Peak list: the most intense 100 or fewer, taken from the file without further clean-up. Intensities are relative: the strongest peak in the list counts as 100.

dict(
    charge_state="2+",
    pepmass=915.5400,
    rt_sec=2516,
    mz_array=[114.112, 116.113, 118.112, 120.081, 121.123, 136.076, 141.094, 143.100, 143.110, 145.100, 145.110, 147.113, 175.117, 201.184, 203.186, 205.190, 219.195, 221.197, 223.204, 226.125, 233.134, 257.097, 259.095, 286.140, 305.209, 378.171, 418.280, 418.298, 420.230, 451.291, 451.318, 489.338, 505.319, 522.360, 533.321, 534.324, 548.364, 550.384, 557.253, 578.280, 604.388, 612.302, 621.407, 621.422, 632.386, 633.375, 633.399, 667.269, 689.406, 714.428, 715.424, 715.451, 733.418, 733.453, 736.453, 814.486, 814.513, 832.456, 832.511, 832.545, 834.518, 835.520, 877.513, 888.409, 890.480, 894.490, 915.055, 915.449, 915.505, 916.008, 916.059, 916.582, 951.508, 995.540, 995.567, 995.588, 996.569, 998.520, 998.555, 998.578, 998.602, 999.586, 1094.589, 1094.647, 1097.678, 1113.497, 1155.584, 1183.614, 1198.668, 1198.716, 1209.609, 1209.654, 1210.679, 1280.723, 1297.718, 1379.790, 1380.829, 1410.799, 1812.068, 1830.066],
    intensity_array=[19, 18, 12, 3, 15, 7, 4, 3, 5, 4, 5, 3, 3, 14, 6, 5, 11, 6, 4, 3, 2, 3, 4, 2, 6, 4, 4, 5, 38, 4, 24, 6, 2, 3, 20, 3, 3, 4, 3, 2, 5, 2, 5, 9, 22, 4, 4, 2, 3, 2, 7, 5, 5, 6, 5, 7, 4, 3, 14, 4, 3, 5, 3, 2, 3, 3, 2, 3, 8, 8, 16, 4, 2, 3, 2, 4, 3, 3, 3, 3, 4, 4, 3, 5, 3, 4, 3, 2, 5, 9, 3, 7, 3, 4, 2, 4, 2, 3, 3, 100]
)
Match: [+304.2054]-DLVTVYVDAVK[+304.2054] - 0.98
Modifications: an iTRAQ 8-plex tag on the N-terminus and an iTRAQ 8-plex tag on K11
Chemical formula: C70[13C]14H140N18[15N]2O24
Error: -5.7 ppm
Explained intensity: 36%
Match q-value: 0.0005
Protein match: Apolipoprotein A-I (APOA1, A0ABI7YH13)
Location: 86-96
Observed mass: 1829.065 Da
Residues the ladder does not order: D1-L2
Identified fragments: 451.318 y1; 632.386 b3; 533.321 b2; 114.112 tag reporter; 116.113 tag reporter; 121.123 tag reporter; 832.511 b5; 118.112 tag reporter; 1198.716 y8; 621.422 y3; 1209.654 b8; 136.076 immonium Y; 715.424 b4-H2O; 814.486 b5-H2O; 733.453 b4; 1094.647 b7; 835.520 y5; 736.453 y4; 604.388 a3; 1280.723 b9; 550.384 y2; 1379.790 b10; 534.324 b2 iso1; 998.578 y6; 996.569 b6 iso1; 505.319 a2; 995.567 b6; 286.140 int(VDA)

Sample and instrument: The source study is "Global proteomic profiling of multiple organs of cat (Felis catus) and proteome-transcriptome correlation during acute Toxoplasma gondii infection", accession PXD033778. The sample analysed here came from Felis catus. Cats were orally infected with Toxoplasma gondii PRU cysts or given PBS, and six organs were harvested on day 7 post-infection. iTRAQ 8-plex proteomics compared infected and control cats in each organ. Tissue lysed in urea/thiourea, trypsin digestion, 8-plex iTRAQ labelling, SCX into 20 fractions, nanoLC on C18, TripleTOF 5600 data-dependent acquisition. Sample details: time: 7 days post-infection. Protease for the digest: trypsin. Instrument | TripleTOF 5600.